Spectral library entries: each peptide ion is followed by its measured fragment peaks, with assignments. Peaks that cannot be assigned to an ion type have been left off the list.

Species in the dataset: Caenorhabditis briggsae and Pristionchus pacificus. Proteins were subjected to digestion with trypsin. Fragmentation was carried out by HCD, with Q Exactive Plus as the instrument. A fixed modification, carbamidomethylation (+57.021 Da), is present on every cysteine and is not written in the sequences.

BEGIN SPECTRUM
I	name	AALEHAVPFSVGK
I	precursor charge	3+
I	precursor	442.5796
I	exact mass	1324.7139
m/z        相対強度       帰属
110.072    24         imm H
115.087    100        a2
120.081    61         imm F
129.103    27         y1-H2O
130.087    12         y1-NH3
143.082    60         b2
143.118    10         int AV-CO
147.113    25         y1
171.113    7          int AV
186.124    12         y2-H2O
204.134    50         y2
209.104    15         int HA
267.109    8          int EH
303.202    14         y3
317.682    60         y6 2+
332.160    9          int PFS
380.193    17         int LEH
390.235    33         y4
451.229    21         int ALEH
471.265    58         y9 2+
535.785    10         y10 2+
537.303    21         y5
592.327    54         y11 2+
593.306    43         b6
627.846    44         y12 2+
634.356    91         y6
692.372    29         b7
733.421    14         y7
804.460    21         y8
END SPECTRUM
Assignment confidence: confident

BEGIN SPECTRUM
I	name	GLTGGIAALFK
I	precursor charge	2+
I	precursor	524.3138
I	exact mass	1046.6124
m/z        相対強度       帰属
74.061     29         imm T
84.081     4          imm K-NH3
86.097     48         imm L/I
120.081    11         imm F
129.102    8          y1-H2O
130.086    4          y1-NH3
131.082    5          int TG-CO
141.066    3          int TG-H2O
143.118    100        a2
147.113    13         y1
159.077    16         int TG
171.113    50         b2
198.087    2          int TGG-H2O
215.140    2          int LT
216.098    6          int TGG
228.134    2          int GGI
254.151    2          b3-H2O
256.166    2          int IAA
272.160    10         b3
294.181    18         y2
301.187    8          a4
311.173    7          b4-H2O
313.187    2          int GIAA
329.182    4          b4
358.209    2          a5
368.194    2          b5-H2O
386.204    2          b5
407.266    7          y3
430.255    12         y9-H2O 2+
439.263    8          y9 2+
478.303    8          y4
481.281    3          b6-H2O
486.795    6          y10-H2O 2+
515.309    29         precursor-H2O 2+
549.341    24         y5
623.350    3          b8-H2O
662.424    6          y6
719.444    22         y7
736.431    5          b9-H2O
776.467    46         y8
877.515    42         y9
END SPECTRUM
Assignment confidence: confident

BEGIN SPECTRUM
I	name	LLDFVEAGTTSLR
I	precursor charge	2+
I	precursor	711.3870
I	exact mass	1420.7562
m/z        相対強度       帰属
120.081    37         imm F
173.129    29         int SL-CO
175.119    12         y1
199.181    74         a2
201.123    16         int SL
219.150    7          int FV-CO
227.176    38         b2
229.117    8          int LD
235.108    11         int DF-CO
247.144    9          int FV
263.103    16         int DF
288.203    3          y2
342.203    62         b3
362.171    18         int DFV
375.237    5          y3
376.187    14         int LDF
461.276    17         a4
475.256    17         int LDFV
476.286    7          y4
489.272    14         b4
491.216    3          int DFVE
560.349    6          a5
577.333    8          y5
588.341    6          b5
634.353    47         y6
702.375    3          precursor-H2O 2+
705.389    50         y7
816.423    7          y8-H2O
834.432    100        y8
933.502    49         y9
1080.572   20         y10
1195.597   57         y11
END SPECTRUM
Assignment confidence: confident